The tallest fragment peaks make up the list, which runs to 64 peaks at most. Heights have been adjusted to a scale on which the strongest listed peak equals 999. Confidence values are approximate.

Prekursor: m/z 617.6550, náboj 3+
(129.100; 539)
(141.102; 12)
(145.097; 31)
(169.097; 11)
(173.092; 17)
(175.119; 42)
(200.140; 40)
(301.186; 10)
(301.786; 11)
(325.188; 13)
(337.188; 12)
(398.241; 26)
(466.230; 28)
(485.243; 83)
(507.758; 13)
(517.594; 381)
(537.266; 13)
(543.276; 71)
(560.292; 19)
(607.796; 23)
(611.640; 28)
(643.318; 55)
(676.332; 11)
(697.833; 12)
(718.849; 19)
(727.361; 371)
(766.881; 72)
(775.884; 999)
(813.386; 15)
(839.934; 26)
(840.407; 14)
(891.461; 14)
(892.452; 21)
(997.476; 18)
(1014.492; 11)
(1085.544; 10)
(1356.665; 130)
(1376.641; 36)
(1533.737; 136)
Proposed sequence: TAKPPAAEAPSGPSGSNRR
Posterior probability: 99%
Modified residues: none
Formula: C76H127N27O27
Mass error: +2.0 ppm
Share of listed intensity explained: 77%
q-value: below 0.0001
Protein: Chromatin modification-related protein (SMACR_08439, A0A8S8ZW20)
Stretches of unproven order: T1-A2, P10-R18
Fragment matches:
775.884  y_16 2+
517.594  y_16 3+
727.361  y_15 2+
1533.737  y_16-NH3
1356.665  y_14
766.881  y_16-H2O 2+
543.276  y_11 2+
643.318  y_13 2+
175.119  y_1
200.140  internal AK
145.097  a_2
466.230  internal PPAAE
398.241  b_4
839.934  y_17 2+
607.796  y_12 2+
560.292  y_17 3+
718.849  y_15-NH3 2+
997.476  y_10-NH3
173.092  b_2
813.386  y_8-NH3
537.266  internal PPAAEA
507.758  y_10 2+
337.188  internal PPAA
141.102  internal PA-CO
169.097  internal PA
301.186  b_3
1085.544  y_11

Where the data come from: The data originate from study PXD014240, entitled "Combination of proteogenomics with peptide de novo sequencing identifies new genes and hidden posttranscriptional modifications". Sample organism: Sordaria macrospora. Recorded for this sample: strain: R19027 (wild type); genotype: wild type; genome: PRJNA391581; material: mycelium; time: 7 days; medium: BMM liquid medium; method: trypsin digestion, pH 8. The enzyme used for digestion was trypsin.